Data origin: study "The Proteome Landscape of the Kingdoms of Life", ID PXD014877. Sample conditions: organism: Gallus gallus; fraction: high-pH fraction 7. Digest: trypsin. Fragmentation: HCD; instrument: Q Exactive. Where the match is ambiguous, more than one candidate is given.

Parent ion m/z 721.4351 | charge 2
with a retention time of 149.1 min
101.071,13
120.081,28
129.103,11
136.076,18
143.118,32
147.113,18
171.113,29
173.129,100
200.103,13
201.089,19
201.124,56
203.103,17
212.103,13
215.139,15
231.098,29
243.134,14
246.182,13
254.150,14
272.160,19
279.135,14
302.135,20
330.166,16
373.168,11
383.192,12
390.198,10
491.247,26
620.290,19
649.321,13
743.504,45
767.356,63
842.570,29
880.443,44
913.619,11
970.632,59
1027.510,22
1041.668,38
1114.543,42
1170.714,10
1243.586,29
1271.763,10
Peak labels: y1 +K 147.113; y2 +V 246.182; y7 743.504; y8 +V 842.570; y10 +GA 970.632; y11 +A 1041.668; y12 +E 1170.714; y13 +T 1271.763; b2 +AV 171.113; b3 +T 272.160; y1-H2O 129.103; b3-H2O 254.150; b4-H2O 383.192; a2 143.118; internal-AGA 200.103; internal-TEA 302.135; internal-VTE 330.166
Peptide call: AVTEAGAVGTLLIVK, secure, 99%
Molecular formula: C65H116N16O20 | Error: +0.3 ppm | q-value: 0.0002 | Source protein: Triokinase/FMN cyclase (TKFC, A0A8V0ZBY4) | Protein positions: 96-110 | Species: Gallus gallus | Order taken from the database: A1-V2, G6-A7, G9-I13